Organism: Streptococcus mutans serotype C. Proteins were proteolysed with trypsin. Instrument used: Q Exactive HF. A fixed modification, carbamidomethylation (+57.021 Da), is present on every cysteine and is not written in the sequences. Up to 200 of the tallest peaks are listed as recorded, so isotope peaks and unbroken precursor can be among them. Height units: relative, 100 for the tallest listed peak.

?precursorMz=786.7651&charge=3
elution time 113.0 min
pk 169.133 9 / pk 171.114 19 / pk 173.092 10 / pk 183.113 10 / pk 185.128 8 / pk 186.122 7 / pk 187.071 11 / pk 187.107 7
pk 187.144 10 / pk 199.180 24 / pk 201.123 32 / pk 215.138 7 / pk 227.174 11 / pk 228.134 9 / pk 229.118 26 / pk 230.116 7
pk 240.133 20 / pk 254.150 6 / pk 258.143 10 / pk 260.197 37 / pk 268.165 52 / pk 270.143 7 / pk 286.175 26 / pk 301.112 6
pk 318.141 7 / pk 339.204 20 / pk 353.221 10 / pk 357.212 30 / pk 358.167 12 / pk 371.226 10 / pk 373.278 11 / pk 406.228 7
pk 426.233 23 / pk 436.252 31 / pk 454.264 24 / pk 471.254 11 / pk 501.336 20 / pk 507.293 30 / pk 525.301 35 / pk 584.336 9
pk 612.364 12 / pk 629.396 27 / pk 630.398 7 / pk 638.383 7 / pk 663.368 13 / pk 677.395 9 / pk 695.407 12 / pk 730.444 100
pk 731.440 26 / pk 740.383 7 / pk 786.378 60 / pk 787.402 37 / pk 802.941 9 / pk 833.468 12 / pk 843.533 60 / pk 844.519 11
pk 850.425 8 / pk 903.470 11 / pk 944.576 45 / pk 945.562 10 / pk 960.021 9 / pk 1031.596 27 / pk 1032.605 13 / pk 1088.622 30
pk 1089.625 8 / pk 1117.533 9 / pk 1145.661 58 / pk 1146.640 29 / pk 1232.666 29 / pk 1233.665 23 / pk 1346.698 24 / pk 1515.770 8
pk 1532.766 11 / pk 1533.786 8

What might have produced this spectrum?
ATLASVLGLGENSGGSTLTQQLLK
Posterior probability: 99%

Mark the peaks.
{"260.197": "y2 +LK", "373.278": "y3 +L", "187.144": "y3^2+", "501.336": "y4 +Q", "629.396": "y5 +Q", "730.444": "y6 +T", "843.533": "y7 +L", "944.576": "y8 +T", "1031.596": "y9 +S", "1088.622": "y10 +G", "1145.661": "y11 +G", "1232.666": "y12 +S", "1346.698": "y13 +N", "1532.766": "y15 +GE", "173.092": "b2 +AT", "286.175": "b3 +L", "357.212": "b4 +A", "1515.770": "b17", "612.364": "y5-NH3", "507.293": "y9-H2O^2+", "268.165": "b3-H2O", "339.204": "b4-H2O", "426.233": "b5-H2O", "525.301": "b6-H2O", "638.383": "b7-H2O", "695.407": "b8-H2O", "171.114": "internal LG", "185.128": "internal LA", "187.071": "internal GE", "187.107": "internal SV", "199.180": "internal LL-CO", "215.138": "internal TL", "227.174": "internal LL", "228.134": "internal GLG", "240.133": "internal ASV-H2O", "258.143": "internal ASV", "301.112": "internal GEN", "371.226": "internal LASV", "471.254": "internal LTQQ", "630.398": "y5 M+1", "1032.605": "y9 M+1", "1089.625": "y10 M+1", "1233.665": "y12 M+1"}